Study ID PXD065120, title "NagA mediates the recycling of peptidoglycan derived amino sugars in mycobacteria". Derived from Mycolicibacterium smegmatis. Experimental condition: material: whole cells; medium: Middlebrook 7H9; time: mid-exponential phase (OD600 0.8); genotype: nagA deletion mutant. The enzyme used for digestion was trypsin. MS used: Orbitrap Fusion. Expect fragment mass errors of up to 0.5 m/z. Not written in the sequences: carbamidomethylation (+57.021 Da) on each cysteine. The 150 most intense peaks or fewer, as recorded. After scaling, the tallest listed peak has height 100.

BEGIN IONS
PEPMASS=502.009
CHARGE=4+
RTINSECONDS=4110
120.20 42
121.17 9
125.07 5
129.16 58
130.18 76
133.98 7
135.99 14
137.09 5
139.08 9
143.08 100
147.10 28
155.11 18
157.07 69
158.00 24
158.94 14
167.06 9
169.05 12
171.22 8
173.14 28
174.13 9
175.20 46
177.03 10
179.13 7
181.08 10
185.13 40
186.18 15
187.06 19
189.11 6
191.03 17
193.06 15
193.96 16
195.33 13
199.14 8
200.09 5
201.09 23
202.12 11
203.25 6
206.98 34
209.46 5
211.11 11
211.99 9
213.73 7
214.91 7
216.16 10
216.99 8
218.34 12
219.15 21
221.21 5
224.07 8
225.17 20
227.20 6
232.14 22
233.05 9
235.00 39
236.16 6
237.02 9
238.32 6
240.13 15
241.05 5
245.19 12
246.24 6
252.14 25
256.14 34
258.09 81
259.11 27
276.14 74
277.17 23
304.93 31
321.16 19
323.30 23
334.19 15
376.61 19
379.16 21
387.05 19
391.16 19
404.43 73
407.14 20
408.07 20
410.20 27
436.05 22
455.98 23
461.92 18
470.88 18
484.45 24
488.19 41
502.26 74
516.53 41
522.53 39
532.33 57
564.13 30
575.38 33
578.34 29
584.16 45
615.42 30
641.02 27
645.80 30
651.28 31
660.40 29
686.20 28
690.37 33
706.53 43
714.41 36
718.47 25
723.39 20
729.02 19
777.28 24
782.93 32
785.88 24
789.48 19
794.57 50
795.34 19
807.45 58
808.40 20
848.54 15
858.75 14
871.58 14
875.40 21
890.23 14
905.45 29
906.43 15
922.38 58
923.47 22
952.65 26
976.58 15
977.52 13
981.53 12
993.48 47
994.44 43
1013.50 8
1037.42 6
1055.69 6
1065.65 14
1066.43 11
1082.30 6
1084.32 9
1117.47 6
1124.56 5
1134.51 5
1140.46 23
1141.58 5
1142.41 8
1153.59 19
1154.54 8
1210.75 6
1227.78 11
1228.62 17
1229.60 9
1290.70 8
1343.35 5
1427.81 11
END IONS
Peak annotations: y1 +K = 147.10 | y2 +E = 276.14 | y3 +D = 391.16 | y5 +LR = 660.40 | y6 +F = 807.45 | y6(2+) = 404.43 | y7 +D = 922.38 | y7(2+) = 461.92 | y8 +A = 993.48 | y9 +F = 1140.46 | y12(2+) +SLS = 714.41 | y13(2+) +H = 782.93 | y13(3+) = 522.53 | y15(2+) +AN = 875.40 | y15(3+) = 584.16 | b2 +AA = 143.08 | b3 +L = 256.14 | b6 +ANH = 578.34 | y7-NH3 = 905.45 | b2-H2O = 125.07 | immonium F = 120.20 | y6+i = 808.40 | y7-NH3+i = 906.43 | y7+i = 923.47 | y9+i = 1141.58
Putative IDs:
#1 AALANHSLSFADFLRDEK (99%)
PTMs: none
Calculated monoisotopic mass: 2004.0065 Da
Cleavages seen: 12 of 17
Source protein: NUDIX hydrolase (MSMEI_1017, I7FIX8)
Residues: 126-143
Measured neutral mass: 2004.007 Da
Residues whose order the peaks leave open: A4-N5, S7-S9, L14-R15